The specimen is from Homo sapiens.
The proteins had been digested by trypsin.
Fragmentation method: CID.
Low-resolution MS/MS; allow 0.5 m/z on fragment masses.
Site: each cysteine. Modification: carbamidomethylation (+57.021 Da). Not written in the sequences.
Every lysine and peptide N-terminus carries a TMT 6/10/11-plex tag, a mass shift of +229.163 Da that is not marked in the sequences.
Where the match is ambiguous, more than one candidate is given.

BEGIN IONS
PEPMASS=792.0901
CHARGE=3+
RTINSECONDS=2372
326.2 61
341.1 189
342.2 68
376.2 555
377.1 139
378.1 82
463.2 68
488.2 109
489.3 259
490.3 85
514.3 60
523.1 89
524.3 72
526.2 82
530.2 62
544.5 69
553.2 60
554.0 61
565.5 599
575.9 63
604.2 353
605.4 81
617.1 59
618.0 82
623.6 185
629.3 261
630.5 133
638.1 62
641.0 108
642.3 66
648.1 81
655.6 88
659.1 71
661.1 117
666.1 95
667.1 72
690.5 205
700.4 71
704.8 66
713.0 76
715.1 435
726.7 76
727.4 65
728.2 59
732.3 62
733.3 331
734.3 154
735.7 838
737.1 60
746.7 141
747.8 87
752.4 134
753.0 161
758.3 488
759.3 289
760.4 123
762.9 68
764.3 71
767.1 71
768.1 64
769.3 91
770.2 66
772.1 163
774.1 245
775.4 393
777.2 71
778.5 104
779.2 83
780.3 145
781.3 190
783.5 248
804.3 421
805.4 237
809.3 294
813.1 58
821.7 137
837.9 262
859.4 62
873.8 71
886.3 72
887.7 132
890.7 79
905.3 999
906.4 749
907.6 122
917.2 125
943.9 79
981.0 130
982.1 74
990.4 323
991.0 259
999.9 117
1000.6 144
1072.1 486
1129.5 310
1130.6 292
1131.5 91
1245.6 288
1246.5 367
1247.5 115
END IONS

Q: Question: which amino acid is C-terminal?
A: Lysine (K).

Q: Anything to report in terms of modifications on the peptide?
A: No, nothing to report.

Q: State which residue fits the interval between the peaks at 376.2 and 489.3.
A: For a gap of 113.1, the match is leucine or isoleucine (L/I), with residue mass 113.1.

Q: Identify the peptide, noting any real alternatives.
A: SQALEFPDQPDIAEDLK
Assignment confidence: firm, 99%

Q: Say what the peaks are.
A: y1 at 376.2, y1 isotope at 377.1, a3 at 488.2, y2 at 489.3, y2 isotope at 490.3, y8^2 at 565.5, y3 at 604.2, y3 isotope at 605.4, b4 or y9^2 at 629.3, y4 at 733.3, y4 isotope at 734.3, y11^2 at 735.7, b5 at 758.3, b5 isotope at 759.3, y5 at 804.3, y5 isotope at 805.4, y12^2 at 809.3, b6 at 905.3, b16-H2O^2 at 991.0, b16^2 at 999.9, y8 at 1129.5, b9 at 1245.6

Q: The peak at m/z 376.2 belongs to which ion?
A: The ion at m/z 376.2 is y1, corresponding to the last residue (K), charge 1+.

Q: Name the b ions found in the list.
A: b5, b6, b9 and b16.

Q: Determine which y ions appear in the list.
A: y1, y2, y3, y4, y5, y8, y11 and y12.

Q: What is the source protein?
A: Calcium/calmodulin-dependent protein kinase kinase 2 (CAMKK2, Q96RR4), residues 404 to 420.